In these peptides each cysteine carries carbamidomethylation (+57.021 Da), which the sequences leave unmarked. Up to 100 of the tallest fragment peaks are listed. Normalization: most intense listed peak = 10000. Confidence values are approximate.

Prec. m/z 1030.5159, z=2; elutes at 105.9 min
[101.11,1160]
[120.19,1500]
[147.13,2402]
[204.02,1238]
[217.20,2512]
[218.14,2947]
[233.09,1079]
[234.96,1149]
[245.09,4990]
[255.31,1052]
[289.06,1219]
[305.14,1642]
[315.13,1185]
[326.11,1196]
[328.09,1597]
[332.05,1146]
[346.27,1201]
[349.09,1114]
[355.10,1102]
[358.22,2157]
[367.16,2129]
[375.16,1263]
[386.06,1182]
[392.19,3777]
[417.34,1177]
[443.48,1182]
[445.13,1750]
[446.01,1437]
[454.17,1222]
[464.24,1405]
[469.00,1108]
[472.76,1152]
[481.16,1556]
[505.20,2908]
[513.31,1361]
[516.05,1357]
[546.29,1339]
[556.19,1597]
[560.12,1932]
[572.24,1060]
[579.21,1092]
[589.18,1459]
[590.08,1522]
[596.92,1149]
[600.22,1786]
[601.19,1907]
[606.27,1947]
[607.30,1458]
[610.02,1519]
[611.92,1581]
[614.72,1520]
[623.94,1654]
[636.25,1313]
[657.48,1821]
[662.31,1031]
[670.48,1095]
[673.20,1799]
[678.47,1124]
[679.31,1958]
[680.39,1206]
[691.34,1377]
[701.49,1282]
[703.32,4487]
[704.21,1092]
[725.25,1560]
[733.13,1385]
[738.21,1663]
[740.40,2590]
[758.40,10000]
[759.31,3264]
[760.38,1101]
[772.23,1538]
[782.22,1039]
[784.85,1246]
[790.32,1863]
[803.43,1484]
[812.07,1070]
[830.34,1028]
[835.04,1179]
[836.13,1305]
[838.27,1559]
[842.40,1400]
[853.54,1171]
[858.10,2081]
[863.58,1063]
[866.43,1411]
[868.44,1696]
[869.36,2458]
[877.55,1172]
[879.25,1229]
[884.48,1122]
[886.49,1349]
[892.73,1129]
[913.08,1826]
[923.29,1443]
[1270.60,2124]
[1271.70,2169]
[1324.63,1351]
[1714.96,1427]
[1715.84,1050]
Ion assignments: {"imm F": 120.19, "y1": 147.13, "y2": 204.02, "b2": 218.14, "y3": 305.14, "b3-H2O": 328.09, "y4-NH3": 375.16, "y4": 392.19, "y5": 505.20, "b5-H2O": 572.24, "b5": 590.08, "y13(2+)": 679.31, "y7": 701.49, "b6": 703.32, "b6 13C": 704.21, "y8-H2O": 740.40, "y8": 758.40, "y8 13C": 759.31, "b7-H2O": 772.23, "b7": 790.32, "y16(2+)": 858.10, "y9-H2O": 868.44, "b8-H2O": 869.36, "y9": 886.49, "y12": 1270.60, "y16": 1714.96, "y16 13C": 1715.84}
Match: GCQPFLSPTWQGPVLSTGK
Chance of being right: 99%
Other contenders: -
PTMs: only the fixed ones; Monoisotopic mass: 2059.0197 Da; Cleavages seen: 13 of 18; Protein match: Cholesterol side-chain cleavage enzyme, mitochondrial (Cyp11a1, Q9QZ82); Measured neutral mass: 2059.017 Da; Stretches of unproven order: G1-C2, P4-F5, P8-W10, P13-V14

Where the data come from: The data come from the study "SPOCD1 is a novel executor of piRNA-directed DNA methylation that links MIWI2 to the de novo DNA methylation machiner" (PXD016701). Species of origin: Mus musculus. Sample details: material: foetal testis; time: embryonic day 16.5; genotype: wild type; treatment: benzonase; extract: anti-HA immunoprecipitation. The protease here was trypsin. MS/MS on Orbitrap Fusion Lumos, fragmentation by HCD. Fragment masses are of low resolution, good to about 0.5 m/z.